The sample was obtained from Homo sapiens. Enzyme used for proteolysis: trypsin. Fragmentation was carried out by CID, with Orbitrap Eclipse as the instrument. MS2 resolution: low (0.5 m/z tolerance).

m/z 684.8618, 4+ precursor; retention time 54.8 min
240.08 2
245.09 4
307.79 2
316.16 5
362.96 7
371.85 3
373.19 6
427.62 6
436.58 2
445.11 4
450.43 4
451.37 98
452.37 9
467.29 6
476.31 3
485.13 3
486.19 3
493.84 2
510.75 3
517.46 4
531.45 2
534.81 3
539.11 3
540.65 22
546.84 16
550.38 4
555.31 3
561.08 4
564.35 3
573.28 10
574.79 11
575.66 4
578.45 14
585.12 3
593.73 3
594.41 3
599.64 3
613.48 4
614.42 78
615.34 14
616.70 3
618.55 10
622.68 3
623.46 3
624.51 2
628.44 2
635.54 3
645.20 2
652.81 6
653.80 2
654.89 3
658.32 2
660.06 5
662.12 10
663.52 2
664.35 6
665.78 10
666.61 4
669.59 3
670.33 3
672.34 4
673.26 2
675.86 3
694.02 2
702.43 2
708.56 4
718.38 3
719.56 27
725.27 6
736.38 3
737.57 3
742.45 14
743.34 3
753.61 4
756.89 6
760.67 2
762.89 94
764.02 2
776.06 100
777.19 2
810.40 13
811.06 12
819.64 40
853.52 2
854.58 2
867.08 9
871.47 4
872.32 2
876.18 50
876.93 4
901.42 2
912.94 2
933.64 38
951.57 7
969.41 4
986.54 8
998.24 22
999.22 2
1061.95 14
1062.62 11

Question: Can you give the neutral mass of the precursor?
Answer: 2735.418 Da, found by subtracting 1.00728 from the m/z and multiplying the difference by 4.

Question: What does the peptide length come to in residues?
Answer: 20 residues.

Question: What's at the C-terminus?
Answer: It is lysine (K).

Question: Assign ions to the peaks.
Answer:
451.37	y1
614.42	y2
742.45	y3
871.47	y4
986.54	y5
574.79	b9++
618.55	b10++
662.12	b11++
719.56	b12++
776.06	b13++
819.64	b14++
876.18	b15++
998.24	b17++
1061.95	b18++
810.40	b14-H2O++
867.08	b15-H2O++
933.64	b6 or b16++
452.37	y1 isotope
615.34	y2 isotope
743.34	y3 isotope
872.32	y4 isotope

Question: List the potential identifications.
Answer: [TMTpro]-RTGSNISGASSDISLDEQYK[TMTpro]
How sure: almost certain, 99%

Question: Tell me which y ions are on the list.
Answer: y1, y2, y3, y4 and y5.

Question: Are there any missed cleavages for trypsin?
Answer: Yes; the enzyme missed 1, after R1.

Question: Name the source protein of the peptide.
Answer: Oxysterol-binding protein 1 (OSBP, P22059), residues 376 to 395.

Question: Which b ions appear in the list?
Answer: b9, b10, b11, b12, b13, b14, b15, b17 and b18.